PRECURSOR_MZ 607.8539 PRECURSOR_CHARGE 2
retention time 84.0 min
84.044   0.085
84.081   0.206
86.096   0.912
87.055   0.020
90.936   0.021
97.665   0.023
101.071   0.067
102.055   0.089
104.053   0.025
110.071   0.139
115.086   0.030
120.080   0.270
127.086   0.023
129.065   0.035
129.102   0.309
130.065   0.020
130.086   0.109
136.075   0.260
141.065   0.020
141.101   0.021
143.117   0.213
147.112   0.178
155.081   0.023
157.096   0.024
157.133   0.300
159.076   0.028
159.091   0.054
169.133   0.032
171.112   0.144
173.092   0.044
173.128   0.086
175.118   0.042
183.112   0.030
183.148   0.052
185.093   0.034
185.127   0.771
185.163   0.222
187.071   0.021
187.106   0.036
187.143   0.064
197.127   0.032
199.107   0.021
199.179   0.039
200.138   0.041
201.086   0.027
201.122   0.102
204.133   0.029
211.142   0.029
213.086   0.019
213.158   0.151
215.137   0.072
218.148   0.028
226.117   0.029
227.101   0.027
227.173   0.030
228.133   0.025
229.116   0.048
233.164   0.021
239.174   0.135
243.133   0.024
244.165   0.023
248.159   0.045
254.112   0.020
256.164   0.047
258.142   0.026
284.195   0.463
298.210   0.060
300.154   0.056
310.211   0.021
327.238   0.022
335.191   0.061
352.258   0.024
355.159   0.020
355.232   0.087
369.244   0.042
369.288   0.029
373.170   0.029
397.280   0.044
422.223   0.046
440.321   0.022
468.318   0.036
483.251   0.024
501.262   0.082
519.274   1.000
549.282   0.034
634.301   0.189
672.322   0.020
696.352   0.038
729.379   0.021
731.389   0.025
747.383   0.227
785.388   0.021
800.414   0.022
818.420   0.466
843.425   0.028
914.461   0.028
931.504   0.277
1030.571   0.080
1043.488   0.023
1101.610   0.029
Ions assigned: 147.112 (y1 +K); 248.159 (y2 +T); 335.191 (y3 +S); 422.223 (y4 +S); 519.274 (y5 +P); 634.301 (y6 +D); 747.383 (y7 +I); 818.420 (y8 +A); 931.504 (y9 +L); 1030.571 (y10 +V); 1101.610 (y11 +A); 185.127 (b2 +LA); 284.195 (b3 +V); 397.280 (b4 +L); 468.318 (b5 +A); 129.102 (y1-H2O); 130.086 (y1-NH3); 501.262 (y5-H2O); 729.379 (y7-H2O); 800.414 (y8-H2O); 157.133 (a2); 440.321 (a5); 143.117 (internal AV-CO); 157.096 (internal PS-CO); 171.112 (internal AV); 185.093 (internal PS); 185.163 (internal VL-CO); 201.122 (internal ID-CO); 213.086 (internal DP); 213.158 (internal VL); 229.116 (internal ID); 298.210 (internal LAI); 300.154 (internal AID); 355.232 (internal AVLA); 373.170 (internal PSST); 84.081 (Imm-K-NH3); 86.096 (Imm-L/I)
Leading candidate: LAVLAIDPSSTK
Confidence in the match: 99%
Molecular formula: C54H95N13O18
Theoretical neutral mass: 1213.6918 Da
Explained intensity: 72%
Observed mass: 1213.693 Da
Stretches of unproven order: none

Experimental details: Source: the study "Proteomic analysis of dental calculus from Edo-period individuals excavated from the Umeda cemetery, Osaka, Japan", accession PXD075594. The sample: organism: Homo sapiens; material: dental calculus (archaeological). Digestion enzyme: trypsin. Data were collected with HCD fragmentation on Q Exactive Plus.